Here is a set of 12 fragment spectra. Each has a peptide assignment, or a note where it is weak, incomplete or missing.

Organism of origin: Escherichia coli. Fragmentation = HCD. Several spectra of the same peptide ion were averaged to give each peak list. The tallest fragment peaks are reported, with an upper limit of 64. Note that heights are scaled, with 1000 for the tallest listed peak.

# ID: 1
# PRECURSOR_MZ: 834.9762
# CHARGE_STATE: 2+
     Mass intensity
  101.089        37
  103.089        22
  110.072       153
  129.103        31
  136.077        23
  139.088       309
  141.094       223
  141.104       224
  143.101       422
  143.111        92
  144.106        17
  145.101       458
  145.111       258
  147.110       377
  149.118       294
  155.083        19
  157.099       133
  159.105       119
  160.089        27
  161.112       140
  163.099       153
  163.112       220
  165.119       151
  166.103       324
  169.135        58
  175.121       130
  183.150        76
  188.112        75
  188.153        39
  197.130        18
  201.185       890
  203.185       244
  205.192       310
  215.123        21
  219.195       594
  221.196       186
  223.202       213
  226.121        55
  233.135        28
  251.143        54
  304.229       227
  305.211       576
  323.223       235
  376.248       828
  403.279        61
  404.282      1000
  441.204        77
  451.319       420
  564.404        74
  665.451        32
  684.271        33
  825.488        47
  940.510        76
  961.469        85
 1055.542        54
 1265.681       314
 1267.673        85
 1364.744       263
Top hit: (itraq8)-VPLDDC(cam)TIK(itraq8) (0.99)
Mods: an iTRAQ 8-plex tag on the N-terminus, carbamidomethylation on C6 and an iTRAQ 8-plex tag on K9
Chemical formula: C59[13C]14H125N17[15N]2O22S
Theoretical neutral mass: 1667.9378 Da
Bonds covered: 7 of 8
Protein match: DNA-binding transcriptional dual regulator NagC (nagC, P0AF20)
Annotation:
m/z 305.211: tag ion
m/z 404.282: b_1
m/z 451.319: y_1
m/z 564.404: y_2
m/z 665.451: y_3
m/z 825.488: y_4
m/z 940.510: y_5
m/z 1055.542: y_6
m/z 1265.681: y_8

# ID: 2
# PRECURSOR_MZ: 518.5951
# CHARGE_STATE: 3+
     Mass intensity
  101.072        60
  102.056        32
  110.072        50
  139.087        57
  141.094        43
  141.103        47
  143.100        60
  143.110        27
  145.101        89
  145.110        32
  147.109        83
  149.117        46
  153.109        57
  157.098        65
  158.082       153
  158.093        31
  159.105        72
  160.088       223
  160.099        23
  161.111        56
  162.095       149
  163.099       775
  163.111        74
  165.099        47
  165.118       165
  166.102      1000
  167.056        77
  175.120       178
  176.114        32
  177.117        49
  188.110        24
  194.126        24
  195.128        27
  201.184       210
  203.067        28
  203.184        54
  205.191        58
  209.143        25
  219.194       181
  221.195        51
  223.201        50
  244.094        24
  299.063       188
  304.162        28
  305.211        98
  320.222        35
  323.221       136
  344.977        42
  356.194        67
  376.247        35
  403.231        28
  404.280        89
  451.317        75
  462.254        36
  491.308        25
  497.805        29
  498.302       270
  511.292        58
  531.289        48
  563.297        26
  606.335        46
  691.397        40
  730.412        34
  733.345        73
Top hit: (itraq8)-VSDSQSDQVER (0.90)
Mods: an iTRAQ 8-plex tag on the N-terminus
Chemical formula: C55[13C]7H104N19[15N]O26
Theoretical neutral mass: 1552.7636 Da
Bonds covered: 8 of 10
Protein match: Dihydroxy-acid dehydratase (ilvD, P05791)
Annotation:
m/z 101.072: Q immonium
m/z 102.056: E immonium
m/z 158.093: y_1-NH3
m/z 175.120: y_1
m/z 304.162: y_2
m/z 305.211: tag ion
m/z 403.231: y_3
m/z 404.280: b_1
m/z 491.308: b_2
m/z 531.289: y_4
m/z 606.335: b_3
m/z 733.345: y_6

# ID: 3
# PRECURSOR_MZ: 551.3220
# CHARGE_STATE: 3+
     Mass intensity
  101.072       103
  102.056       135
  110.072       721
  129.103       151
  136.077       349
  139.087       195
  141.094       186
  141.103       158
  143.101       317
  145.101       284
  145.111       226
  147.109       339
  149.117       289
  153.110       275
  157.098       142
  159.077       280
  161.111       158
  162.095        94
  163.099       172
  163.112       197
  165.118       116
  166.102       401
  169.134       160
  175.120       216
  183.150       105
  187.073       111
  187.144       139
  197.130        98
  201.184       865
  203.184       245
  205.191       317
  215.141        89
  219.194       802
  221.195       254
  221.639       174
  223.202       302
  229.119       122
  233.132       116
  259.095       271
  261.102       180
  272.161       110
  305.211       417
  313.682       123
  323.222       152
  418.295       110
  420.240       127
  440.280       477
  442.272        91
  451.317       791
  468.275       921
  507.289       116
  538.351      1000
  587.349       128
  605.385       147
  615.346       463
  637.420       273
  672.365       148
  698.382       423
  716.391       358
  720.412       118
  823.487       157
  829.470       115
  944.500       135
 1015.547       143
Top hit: (itraq8)-YFTLN(deam)AVSK(itraq8) (0.99)
Mods: an iTRAQ 8-plex tag on the N-terminus, deamidation on N5 and an iTRAQ 8-plex tag on K9
Chemical formula: C63[13C]14H122N16[15N]2O21
Theoretical neutral mass: 1650.9442 Da
Bonds covered: 8 of 8
Protein match: Glutamate--tRNA ligase (gltX, P04805)
Annotation:
m/z 136.077: Y immonium
m/z 305.211: tag ion
m/z 440.280: a_1
m/z 451.317: y_1
m/z 468.275: b_1
m/z 538.351: y_2
m/z 587.349: a_2
m/z 615.346: b_2
m/z 637.420: y_3
m/z 698.382: b_3-H2O
m/z 716.391: b_3
m/z 823.487: y_5
m/z 829.470: b_4
m/z 944.500: b_5
m/z 1015.547: b_6

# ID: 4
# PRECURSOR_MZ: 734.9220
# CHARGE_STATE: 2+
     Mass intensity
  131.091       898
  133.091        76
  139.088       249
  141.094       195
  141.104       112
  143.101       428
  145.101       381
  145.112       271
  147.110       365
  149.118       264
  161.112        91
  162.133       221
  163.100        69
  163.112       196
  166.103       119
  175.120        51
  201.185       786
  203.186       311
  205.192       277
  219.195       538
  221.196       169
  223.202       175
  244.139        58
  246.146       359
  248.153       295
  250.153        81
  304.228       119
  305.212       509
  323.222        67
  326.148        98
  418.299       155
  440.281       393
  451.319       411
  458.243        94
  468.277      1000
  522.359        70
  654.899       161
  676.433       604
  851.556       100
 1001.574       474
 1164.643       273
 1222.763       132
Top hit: (itraq8)-YPNNPGAK(itraq8) (0.99)
Mods: an iTRAQ 8-plex tag on the N-terminus and an iTRAQ 8-plex tag on K8
Chemical formula: C52[13C]14H105N17[15N]2O18
Theoretical neutral mass: 1467.8295 Da
Bonds covered: 4 of 7
Protein match: Penicillin-binding protein activator LpoA (lpoA, P45464)
Annotation:
m/z 305.212: tag ion
m/z 326.148: internal PNN
m/z 440.281: a_1
m/z 451.319: y_1
m/z 468.277: b_1
m/z 522.359: y_2
m/z 676.433: y_4
m/z 1001.574: y_7

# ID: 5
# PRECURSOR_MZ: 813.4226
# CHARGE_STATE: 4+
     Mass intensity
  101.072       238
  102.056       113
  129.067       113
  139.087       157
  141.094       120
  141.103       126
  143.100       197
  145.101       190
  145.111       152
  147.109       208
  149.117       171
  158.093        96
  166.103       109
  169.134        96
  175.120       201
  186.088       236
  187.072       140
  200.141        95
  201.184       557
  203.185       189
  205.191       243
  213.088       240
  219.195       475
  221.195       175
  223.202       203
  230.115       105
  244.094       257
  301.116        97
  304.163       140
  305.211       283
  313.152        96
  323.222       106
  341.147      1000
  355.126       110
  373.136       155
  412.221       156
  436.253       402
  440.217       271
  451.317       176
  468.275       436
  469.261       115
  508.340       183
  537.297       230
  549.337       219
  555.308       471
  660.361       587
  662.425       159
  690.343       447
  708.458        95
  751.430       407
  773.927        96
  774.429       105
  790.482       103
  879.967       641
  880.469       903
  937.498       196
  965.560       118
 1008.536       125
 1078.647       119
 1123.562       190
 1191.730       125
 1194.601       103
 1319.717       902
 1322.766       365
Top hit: (itraq8)-YSPVEGADANALPDQVPEEVK(itraq8)EER (0.99)
Mods: an iTRAQ 8-plex tag on the N-terminus and an iTRAQ 8-plex tag on K21
Chemical formula: C127[13C]14H224N36[15N]2O49
Theoretical neutral mass: 3249.6615 Da
Bonds covered: 13 of 23
Protein match: Ribosomal protein uS12 methylthiotransferase RimO (rimO, P0AEI4)
Annotation:
m/z 101.072: Q immonium
m/z 102.056: E immonium
m/z 158.093: y_1-NH3
m/z 175.120: y_1
m/z 244.094: internal GAD
m/z 301.116: internal DAN
m/z 304.163: y_2
m/z 305.211: tag ion
m/z 341.147: internal PDQ
m/z 373.136: internal EGAD
m/z 440.217: internal PDQV
m/z 468.275: b_1
m/z 537.297: b_2-H2O
m/z 555.308: b_2
m/z 660.361: y_8^2
m/z 751.430: b_4
m/z 773.927: y_10^2
m/z 774.429: y_10^2+i
m/z 879.967: y_12^2
m/z 880.469: b_5
m/z 937.498: b_6
m/z 1008.536: b_7
m/z 1123.562: b_8
m/z 1194.601: b_9
m/z 1319.717: y_8

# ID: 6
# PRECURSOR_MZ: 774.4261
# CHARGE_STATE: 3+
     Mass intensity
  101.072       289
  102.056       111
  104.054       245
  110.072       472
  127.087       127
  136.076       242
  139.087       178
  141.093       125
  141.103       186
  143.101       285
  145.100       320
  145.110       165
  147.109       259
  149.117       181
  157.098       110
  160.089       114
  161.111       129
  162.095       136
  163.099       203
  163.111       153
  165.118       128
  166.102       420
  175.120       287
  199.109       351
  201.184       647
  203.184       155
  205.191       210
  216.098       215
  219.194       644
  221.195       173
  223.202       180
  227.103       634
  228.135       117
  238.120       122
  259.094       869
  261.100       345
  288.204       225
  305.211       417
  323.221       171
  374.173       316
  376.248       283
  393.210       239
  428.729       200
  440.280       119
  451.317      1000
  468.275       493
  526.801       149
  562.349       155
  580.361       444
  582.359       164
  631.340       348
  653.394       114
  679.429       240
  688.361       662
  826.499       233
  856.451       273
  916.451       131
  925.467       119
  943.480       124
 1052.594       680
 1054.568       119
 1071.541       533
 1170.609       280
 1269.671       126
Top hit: (itraq8)-YYGPASQVVPEFVEK(itraq8) (0.99)
Mods: an iTRAQ 8-plex tag on the N-terminus and an iTRAQ 8-plex tag on K15
Chemical formula: C95[13C]14H165N23[15N]2O30
Theoretical neutral mass: 2320.2565 Da
Bonds covered: 12 of 14
Protein match: NAD-dependent protein deacylase (cobB, P75960)
Annotation:
m/z 101.072: Q immonium
m/z 102.056: E immonium
m/z 136.076: Y immonium
m/z 305.211: tag ion
m/z 374.173: internal PEF
m/z 440.280: a_1
m/z 451.317: y_1
m/z 468.275: b_1
m/z 526.801: y_6^2
m/z 562.349: y_2-H2O
m/z 580.361: y_2
m/z 631.340: b_2
m/z 679.429: y_3
m/z 688.361: b_3
m/z 826.499: y_4
m/z 856.451: b_5
m/z 925.467: b_6-H2O
m/z 943.480: b_6
m/z 1052.594: y_6
m/z 1071.541: b_7
m/z 1170.609: b_8
m/z 1269.671: b_9

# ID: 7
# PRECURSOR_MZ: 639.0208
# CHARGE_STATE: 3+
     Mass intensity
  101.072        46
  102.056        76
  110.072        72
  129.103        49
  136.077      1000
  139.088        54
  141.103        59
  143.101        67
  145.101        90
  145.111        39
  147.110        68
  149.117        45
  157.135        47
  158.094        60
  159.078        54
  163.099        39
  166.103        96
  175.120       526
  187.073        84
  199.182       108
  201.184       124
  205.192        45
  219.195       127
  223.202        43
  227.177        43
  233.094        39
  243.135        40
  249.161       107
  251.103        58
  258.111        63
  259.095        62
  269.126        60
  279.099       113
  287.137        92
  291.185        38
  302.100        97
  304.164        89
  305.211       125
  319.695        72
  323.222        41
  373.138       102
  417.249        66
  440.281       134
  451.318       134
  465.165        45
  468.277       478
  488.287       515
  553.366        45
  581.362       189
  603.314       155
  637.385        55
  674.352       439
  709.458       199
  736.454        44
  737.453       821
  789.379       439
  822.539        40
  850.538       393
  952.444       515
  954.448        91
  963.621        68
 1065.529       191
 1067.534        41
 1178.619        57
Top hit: (itraq8)-YLGVLLYDADAIER (0.99)
Mods: an iTRAQ 8-plex tag on the N-terminus
Chemical formula: C81[13C]7H139N20[15N]O26
Theoretical neutral mass: 1914.0405 Da
Bonds covered: 12 of 13
Protein match: Respiratory nitrate reductase 1 beta chain (narH, P11349)
Annotation:
m/z 102.056: E immonium
m/z 136.077: Y immonium
m/z 158.094: y_1-NH3
m/z 159.078: internal DA-CO
m/z 175.120: y_1
m/z 187.073: internal DA
m/z 199.182: internal LL-CO
m/z 227.177: internal LL
m/z 243.135: internal IE
m/z 251.103: internal YD-CO
m/z 258.111: internal ADA
m/z 279.099: internal YD
m/z 287.137: y_2-NH3
m/z 302.100: internal DAD
m/z 304.164: y_2
m/z 305.211: tag ion
m/z 373.138: internal DADA
m/z 417.249: y_3
m/z 440.281: a_1
m/z 465.165: internal YDAD
m/z 468.277: b_1
m/z 488.287: y_4
m/z 553.366: a_2
m/z 581.362: b_2
m/z 603.314: y_5
m/z 674.352: y_6
m/z 709.458: a_4
m/z 737.453: b_4
m/z 789.379: y_7
m/z 822.539: a_5
m/z 850.538: b_5
m/z 952.444: y_8
m/z 963.621: b_6
m/z 1065.529: y_9
m/z 1178.619: y_10

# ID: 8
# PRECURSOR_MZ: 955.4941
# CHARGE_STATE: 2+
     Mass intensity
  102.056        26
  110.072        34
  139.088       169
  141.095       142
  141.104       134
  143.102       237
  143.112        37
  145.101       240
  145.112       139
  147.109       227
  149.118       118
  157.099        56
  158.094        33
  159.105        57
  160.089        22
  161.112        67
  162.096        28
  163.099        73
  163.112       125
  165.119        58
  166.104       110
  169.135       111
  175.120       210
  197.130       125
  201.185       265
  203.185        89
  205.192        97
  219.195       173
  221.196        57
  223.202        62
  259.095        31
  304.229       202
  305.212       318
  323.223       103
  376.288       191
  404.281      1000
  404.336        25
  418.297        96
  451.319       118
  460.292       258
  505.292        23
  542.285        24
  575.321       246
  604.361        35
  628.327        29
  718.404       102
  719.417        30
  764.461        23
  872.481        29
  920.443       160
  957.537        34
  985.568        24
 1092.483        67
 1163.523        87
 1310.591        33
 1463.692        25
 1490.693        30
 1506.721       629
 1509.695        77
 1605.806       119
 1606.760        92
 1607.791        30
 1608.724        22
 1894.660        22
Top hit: (itraq8)-VPVFAGDTEDDITAR (0.99)
Mods: an iTRAQ 8-plex tag on the N-terminus
Chemical formula: C76[13C]7H132N21[15N]O29
Theoretical neutral mass: 1908.9736 Da
Bonds covered: 8 of 14
Annotation:
m/z 102.056: E immonium
m/z 158.094: y_1-NH3
m/z 175.120: y_1
m/z 305.212: tag ion
m/z 376.288: a_1
m/z 404.281: b_1
m/z 460.292: y_4
m/z 575.321: y_5
m/z 920.443: y_8
m/z 1092.483: y_10
m/z 1163.523: y_11
m/z 1310.591: y_12
m/z 1506.721: y_14

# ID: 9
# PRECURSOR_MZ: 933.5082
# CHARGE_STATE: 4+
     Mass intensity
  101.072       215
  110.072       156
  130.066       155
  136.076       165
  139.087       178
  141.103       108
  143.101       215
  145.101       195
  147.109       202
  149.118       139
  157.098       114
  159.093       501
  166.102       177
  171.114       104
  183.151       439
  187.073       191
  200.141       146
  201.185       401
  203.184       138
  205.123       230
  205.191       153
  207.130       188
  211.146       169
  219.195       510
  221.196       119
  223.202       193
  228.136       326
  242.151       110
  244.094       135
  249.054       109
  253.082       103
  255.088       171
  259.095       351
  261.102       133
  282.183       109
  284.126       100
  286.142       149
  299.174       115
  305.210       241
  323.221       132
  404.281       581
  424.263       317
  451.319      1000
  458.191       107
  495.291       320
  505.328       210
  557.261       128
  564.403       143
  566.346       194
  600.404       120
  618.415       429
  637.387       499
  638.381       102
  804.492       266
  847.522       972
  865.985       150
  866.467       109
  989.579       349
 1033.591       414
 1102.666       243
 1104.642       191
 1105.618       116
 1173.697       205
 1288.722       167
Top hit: (itraq8)-VTLWQGLADQSNLN(deam)GVDAVINLAGEPIADK(itraq8) (0.60) or (itraq8)-VTLWQGLADQSN(deam)LNGVDAVINLAGEPIADK(itraq8) (0.20) or (itraq8)-VTLWQGLADQSNLNGVDAVIN(deam)LAGEPIADK(itraq8) (0.05)
The peaks do not settle the modification site.
Protein match: Epimerase family protein YfcH (yfcH, P77775)
Annotation, assuming the first:
m/z 101.072: Q immonium
m/z 157.098: internal GV
m/z 159.093: W immonium
m/z 171.114: internal GL
m/z 183.151: internal PI-CO
m/z 187.073: internal AD
m/z 200.141: internal NL-CO
m/z 211.146: internal PI
m/z 228.136: internal NL
m/z 242.151: internal GLA
m/z 244.094: internal DQ
m/z 282.183: internal PIA
m/z 284.126: internal GEP
m/z 286.142: internal LN(deam)G
m/z 299.174: internal QGL
m/z 305.210: tag ion
m/z 404.281: b_1
m/z 424.263: y_5^2
m/z 451.319: y_1
m/z 505.328: b_2
m/z 566.346: y_2
m/z 600.404: b_3-H2O
m/z 618.415: b_3
m/z 637.387: y_3
m/z 638.381: y_3+i
m/z 804.492: b_4
m/z 847.522: y_5
m/z 989.579: b_6
m/z 1033.591: y_7
m/z 1102.666: b_7
m/z 1104.642: y_8
m/z 1105.618: y_19-H2O^2
m/z 1173.697: b_8
m/z 1288.722: b_9

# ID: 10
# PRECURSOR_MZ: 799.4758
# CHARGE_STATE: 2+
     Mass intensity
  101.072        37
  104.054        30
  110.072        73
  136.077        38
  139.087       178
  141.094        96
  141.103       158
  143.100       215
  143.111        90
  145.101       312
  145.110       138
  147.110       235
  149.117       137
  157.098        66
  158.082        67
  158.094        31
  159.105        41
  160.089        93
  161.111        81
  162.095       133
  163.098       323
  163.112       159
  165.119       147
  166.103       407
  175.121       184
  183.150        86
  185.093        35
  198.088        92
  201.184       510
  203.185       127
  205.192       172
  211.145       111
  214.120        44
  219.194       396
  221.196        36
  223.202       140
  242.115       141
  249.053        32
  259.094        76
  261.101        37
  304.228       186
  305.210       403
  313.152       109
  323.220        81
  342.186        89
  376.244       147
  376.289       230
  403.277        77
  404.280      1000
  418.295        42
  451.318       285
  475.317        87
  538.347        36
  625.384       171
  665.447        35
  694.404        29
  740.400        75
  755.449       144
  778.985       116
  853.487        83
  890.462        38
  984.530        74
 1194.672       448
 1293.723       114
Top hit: (itraq8)-VPIMIDSSK(itraq8) (0.99)
Mods: an iTRAQ 8-plex tag on the N-terminus and an iTRAQ 8-plex tag on K9
Chemical formula: C57[13C]14H124N16[15N]2O20S
Theoretical neutral mass: 1596.9370 Da
Bonds covered: 7 of 8
Protein match: Methionine synthase (metH, P13009)
Annotation:
m/z 104.054: M immonium
m/z 305.210: tag ion
m/z 342.186: internal PIM
m/z 376.289: a_1
m/z 404.280: b_1
m/z 451.318: y_1
m/z 538.347: y_2
m/z 625.384: y_3
m/z 740.400: y_4
m/z 853.487: y_5
m/z 984.530: y_6
m/z 1194.672: y_8

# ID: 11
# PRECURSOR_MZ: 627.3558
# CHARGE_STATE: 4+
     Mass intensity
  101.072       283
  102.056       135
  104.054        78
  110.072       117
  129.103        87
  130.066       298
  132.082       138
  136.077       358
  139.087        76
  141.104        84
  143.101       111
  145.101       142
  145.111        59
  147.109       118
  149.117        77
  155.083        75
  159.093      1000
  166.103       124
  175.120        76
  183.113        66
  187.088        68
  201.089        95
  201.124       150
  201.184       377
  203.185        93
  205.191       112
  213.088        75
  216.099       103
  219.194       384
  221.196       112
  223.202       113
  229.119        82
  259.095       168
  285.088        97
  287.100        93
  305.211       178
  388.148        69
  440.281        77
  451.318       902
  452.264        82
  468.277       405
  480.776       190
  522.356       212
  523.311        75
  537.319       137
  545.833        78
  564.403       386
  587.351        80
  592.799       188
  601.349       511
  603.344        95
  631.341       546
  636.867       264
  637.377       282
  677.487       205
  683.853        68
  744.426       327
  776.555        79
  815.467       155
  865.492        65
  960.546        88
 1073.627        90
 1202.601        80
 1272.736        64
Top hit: (itraq8)-YYLATGGGDISQAEVLLK(itraq8) (0.99)
Mods: an iTRAQ 8-plex tag on the N-terminus and an iTRAQ 8-plex tag on K18
Chemical formula: C100[13C]14H184N26[15N]2O34
Theoretical neutral mass: 2505.3940 Da
Bonds covered: 9 of 17
Protein match: Modulator of FtsH protease HflC (hflC, P0ABC3)
Annotation:
m/z 101.072: Q immonium
m/z 102.056: E immonium
m/z 136.077: Y immonium
m/z 216.099: internal TGG
m/z 287.100: internal GGGD
m/z 305.211: tag ion
m/z 440.281: a_1
m/z 451.318: y_1
m/z 468.277: b_1
m/z 564.403: y_2
m/z 603.344: a_2
m/z 631.341: b_2
m/z 677.487: y_3
m/z 744.426: b_3
m/z 776.555: y_4
m/z 815.467: b_4
m/z 1202.601: b_9

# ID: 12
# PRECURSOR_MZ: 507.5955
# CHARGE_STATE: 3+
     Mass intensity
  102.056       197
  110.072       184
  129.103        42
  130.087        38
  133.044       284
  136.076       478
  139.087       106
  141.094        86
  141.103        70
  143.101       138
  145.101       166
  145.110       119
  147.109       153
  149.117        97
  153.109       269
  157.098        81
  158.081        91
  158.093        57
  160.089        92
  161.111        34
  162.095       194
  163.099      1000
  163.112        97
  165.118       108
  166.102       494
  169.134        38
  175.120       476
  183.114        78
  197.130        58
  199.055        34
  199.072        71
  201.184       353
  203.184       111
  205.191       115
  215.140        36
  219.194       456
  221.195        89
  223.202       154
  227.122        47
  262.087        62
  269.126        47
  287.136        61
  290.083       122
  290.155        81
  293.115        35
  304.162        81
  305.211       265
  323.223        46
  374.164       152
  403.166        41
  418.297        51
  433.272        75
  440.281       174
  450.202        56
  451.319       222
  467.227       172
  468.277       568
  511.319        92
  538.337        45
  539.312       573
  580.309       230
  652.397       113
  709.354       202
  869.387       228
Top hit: (itraq8)-YALC(cam)ELYER (0.99)
Mods: an iTRAQ 8-plex tag on the N-terminus and carbamidomethylation on C4
Chemical formula: C61[13C]7H105N16[15N]O20S
Theoretical neutral mass: 1519.7648 Da
Bonds covered: 8 of 8
Protein match: 6-phospho-beta-glucosidase BglA (bglA, Q46829)
Annotation:
m/z 102.056: E immonium
m/z 133.044: C(cam) immonium
m/z 136.076: Y immonium
m/z 158.093: y_1-NH3
m/z 175.120: y_1
m/z 287.136: y_2-NH3
m/z 304.162: y_2
m/z 305.211: tag ion
m/z 403.166: internal LC(cam)E
m/z 440.281: a_1
m/z 450.202: y_3-NH3
m/z 467.227: y_3
m/z 468.277: b_1
m/z 511.319: a_2
m/z 539.312: b_2
m/z 580.309: y_4
m/z 652.397: b_3
m/z 709.354: y_5
m/z 869.387: y_6